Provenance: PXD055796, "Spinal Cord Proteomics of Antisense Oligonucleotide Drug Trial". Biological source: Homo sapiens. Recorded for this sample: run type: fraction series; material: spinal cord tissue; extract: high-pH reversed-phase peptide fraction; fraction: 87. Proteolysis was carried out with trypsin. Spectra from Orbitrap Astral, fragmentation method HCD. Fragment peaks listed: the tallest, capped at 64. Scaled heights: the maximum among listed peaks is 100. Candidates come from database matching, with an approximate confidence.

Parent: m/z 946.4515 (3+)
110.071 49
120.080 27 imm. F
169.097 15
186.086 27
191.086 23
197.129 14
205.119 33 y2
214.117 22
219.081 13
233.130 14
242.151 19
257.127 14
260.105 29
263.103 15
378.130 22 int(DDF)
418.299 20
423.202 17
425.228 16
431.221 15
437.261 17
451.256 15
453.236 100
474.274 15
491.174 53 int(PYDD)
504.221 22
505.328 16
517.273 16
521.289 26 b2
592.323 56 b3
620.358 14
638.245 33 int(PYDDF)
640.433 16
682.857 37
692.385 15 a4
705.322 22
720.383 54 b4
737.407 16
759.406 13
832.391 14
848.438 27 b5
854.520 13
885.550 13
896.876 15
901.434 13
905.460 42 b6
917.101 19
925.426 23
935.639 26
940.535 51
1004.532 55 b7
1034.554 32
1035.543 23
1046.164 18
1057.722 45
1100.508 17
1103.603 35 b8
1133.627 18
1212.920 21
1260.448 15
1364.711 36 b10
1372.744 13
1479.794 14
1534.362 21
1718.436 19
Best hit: (+304.21)-DTAQQGVVNFPYDDFIQC(+57.02)VMSV [0.90]
Mods: a TMTpro tag on the N-terminus and carbamidomethylation on C18
Chemical formula: C119[13C]7H190N28[15N]2O40S2
Cleavages seen: 9 of 21
Source protein: Sorcin (SRI, P30626)
Position in protein: 177-198